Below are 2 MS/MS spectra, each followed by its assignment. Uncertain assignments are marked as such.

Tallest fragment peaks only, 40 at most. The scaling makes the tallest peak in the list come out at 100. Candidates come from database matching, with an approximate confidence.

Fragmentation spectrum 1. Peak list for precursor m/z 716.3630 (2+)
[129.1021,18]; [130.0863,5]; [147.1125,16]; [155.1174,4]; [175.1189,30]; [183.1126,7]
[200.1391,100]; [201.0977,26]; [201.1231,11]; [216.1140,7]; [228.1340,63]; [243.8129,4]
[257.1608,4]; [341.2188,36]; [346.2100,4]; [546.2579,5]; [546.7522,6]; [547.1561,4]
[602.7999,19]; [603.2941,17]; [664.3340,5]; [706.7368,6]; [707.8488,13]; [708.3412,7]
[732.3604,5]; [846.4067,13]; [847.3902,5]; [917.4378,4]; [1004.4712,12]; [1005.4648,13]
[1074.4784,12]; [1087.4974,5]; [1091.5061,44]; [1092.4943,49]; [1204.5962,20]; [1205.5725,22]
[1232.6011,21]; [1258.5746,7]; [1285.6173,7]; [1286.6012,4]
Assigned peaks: 147.1125 (y1), 346.2100 (y3), 732.3604 (y6), 846.4067 (y7), 917.4378 (y8), 1004.4712 (y9), 1091.5061 (y10), 546.2579 (y10^2+), 1204.5962 (y11), 602.7999 (y11^2+), 228.1340 (b2), 341.2188 (b3), 1285.6173 (b12), 129.1021 (y1-18), 130.0863 (y1-17), 257.1608 (y2-18), 1074.4784 (y10-17), 200.1391 (a2), 707.8488 (precursor-17^2+), 183.1126 (int. LS-18), 201.1231 (int. LS)
Best hit: NLLSSANRDN[+0.9840]AQK
Confidence: medium
Not ruled out: NLLSSAN[+0.9840]RDNAQK - very low; NLLSSANRDNAQ[+0.9840]K - very low
Same sequence; the site is what is uncertain.
Taxon: Stylophora pistillata

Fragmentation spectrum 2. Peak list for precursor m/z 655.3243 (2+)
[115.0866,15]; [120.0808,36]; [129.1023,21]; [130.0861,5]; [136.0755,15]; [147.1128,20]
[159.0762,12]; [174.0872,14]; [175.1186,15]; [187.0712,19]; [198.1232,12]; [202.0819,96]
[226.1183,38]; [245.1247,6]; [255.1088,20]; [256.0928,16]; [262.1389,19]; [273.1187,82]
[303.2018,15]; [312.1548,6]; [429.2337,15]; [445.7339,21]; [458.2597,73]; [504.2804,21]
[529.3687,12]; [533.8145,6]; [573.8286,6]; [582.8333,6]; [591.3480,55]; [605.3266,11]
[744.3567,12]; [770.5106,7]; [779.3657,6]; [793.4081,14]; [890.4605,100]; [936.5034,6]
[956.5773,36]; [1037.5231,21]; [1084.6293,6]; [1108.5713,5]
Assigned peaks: 147.1128 (y1), 262.1389 (y2), 458.2597 (y4), 605.3266 (y5), 793.4081 (y7), 890.4605 (y8), 445.7339 (y8^2+), 1037.5231 (y9), 1108.5713 (y10), 202.0819 (b2), 273.1187 (b3), 129.1023 (y1-18), 130.0861 (y1-17), 255.1088 (b3-18), 256.0928 (b3-17), 174.0872 (a2), 245.1247 (a3), 159.0762 (int. SA), 312.1548 (int. PVD), 120.0808 (Imm-F)
Best hit: NSAFPSTFPVDK
Confidence: medium

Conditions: The digest was prepared with trypsin. Acquisition was done on Q Exactive HF.